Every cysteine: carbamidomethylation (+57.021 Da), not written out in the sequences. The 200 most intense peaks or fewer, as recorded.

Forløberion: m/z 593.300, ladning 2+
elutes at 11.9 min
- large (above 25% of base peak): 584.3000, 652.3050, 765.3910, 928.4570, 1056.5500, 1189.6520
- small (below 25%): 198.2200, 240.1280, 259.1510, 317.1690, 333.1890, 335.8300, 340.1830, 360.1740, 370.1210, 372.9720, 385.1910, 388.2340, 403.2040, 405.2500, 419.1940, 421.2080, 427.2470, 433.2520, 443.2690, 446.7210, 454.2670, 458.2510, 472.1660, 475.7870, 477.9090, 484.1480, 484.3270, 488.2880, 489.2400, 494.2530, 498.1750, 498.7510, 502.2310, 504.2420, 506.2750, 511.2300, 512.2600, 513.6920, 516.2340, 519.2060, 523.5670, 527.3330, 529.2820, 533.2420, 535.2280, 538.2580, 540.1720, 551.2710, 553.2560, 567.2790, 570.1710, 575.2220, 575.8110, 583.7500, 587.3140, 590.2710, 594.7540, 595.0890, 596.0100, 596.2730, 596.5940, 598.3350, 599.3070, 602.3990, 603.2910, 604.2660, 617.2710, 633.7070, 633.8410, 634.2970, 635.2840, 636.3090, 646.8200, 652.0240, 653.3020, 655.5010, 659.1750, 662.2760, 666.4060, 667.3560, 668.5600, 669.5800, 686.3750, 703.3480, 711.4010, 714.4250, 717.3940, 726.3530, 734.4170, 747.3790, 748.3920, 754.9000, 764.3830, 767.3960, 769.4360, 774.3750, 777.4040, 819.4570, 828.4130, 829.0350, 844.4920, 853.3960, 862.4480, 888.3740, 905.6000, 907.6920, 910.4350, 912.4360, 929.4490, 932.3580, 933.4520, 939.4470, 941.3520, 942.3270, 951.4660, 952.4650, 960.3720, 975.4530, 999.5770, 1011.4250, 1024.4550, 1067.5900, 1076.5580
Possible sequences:
- EKYLTW[Dioxidation]ASR, 90%
PTMs: dioxidation on W6 | Elemental formula: C53H80N14O17 | Calculated mass: 1184.5826 Da | Backbone bonds with an ion: 5 of 8 | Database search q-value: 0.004 | Residues whose order the peaks leave open: T5-W6, A7-R9
Annotation: 333.1890 (y3) | 652.3050 (y5) | 765.3910 (y6) | 928.4570 (y7) | 1056.5500 (y8) | 421.2080 (b3) | 533.2420 (y4-H2O) | 634.2970 (y5-H2O) | 635.2840 (y5-NH3) | 747.3790 (y6-H2O) | 910.4350 (y7-H2O) | 403.2040 (b3-H2O) | 584.3000 (parent-H2O^2) | 405.2500 (int(KYL)) | 596.2730 (int(YLTW[Dioxidation]))

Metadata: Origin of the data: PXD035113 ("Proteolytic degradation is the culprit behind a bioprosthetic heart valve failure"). Sampled organism(s): Homo sapiens. The proteins had been digested by trypsin. The instrument was maXis.